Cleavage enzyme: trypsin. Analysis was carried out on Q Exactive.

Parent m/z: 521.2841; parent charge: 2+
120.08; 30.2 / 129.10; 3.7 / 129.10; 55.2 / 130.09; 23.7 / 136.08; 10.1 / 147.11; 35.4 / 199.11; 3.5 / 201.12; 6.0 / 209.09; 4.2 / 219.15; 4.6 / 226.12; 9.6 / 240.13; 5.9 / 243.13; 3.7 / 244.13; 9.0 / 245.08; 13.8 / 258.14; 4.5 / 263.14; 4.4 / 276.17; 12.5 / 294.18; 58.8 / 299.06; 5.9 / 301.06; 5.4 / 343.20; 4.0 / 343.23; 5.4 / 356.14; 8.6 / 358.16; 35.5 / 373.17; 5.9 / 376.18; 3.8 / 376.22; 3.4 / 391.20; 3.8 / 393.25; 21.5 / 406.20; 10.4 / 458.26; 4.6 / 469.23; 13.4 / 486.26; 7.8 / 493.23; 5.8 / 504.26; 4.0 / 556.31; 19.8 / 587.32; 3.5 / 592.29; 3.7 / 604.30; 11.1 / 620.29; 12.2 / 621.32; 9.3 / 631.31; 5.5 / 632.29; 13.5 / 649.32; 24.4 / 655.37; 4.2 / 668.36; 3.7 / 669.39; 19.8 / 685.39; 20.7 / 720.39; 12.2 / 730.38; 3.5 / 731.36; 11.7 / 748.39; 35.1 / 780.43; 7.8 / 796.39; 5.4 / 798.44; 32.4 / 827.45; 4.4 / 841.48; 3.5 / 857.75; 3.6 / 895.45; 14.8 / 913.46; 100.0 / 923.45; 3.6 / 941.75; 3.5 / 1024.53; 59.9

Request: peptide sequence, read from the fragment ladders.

The neutral mass is 1040.554 Da for the 2+ precursor at m/z 521.2841.

y series, C-terminal end first, starting from the mass of water plus a proton (19.018):
y1 147.11: +128.09 = K
y2 294.18: +147.07 = F
y3 393.25: +99.07 = V
y4 556.31: +163.06 = Y
y5 669.39: +113.08 = L/I
y6 798.44: +129.05 = E
y7 913.46: +115.02 = D
Step from the last y ion to MH+: 128.10 = K

b series, read from the N-terminus, starting from a proton (1.007):
b2 244.13: +243.12 = a gap that may be D + K, or R + S (this step gives no order)
b3 373.17: +129.04 = E
b4 486.26: +113.09 = L/I
b5 649.32: +163.06 = Y
b6 748.39: +99.07 = V
b7 895.45: +147.06 = F
Final b -> MH+ less water: 128.10 = K

The spectrum matches KDELYVFK, whose calculated mass is 1040.554 Da. The masses do not tell L from I, so that choice is not read from the ladders.

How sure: 99%
What each peak is: immonium F at 120.08 | y1-H2O at 129.10 | y1-NH3 at 130.09 | immonium Y at 136.08 | y1 at 147.11 | b2-H2O at 226.12 | EL internal at 243.13 | b2 at 244.13 | DE internal at 245.08 | YV internal at 263.14 | y2-H2O at 276.17 | y2 at 294.18 | b3-NH3 at 356.14 | DEL internal at 358.16 | b3 at 373.17 | y3-NH3 at 376.22 | y3 at 393.25 | ELY internal at 406.20 | a4 at 458.26 | b4-NH3 at 469.23 | b4 at 486.26 | y4 at 556.31 | a5 at 621.32 | b5-H2O at 631.31 | b5-NH3 at 632.29 | b5 at 649.32 | y5 at 669.39 | a6 at 720.39 | b6-H2O at 730.38 | b6-NH3 at 731.36 | b6 at 748.39 | y6-H2O at 780.43 | y6 at 798.44 | b7 at 895.45 | y7 at 913.46
Probably mixed in: ISGVPIVDNK, charge 2, m/z 521.30; its peaks: b2 at 201.12 | b3 at 258.14 | y3 at 376.18 | y6 at 685.39 | y8 at 841.48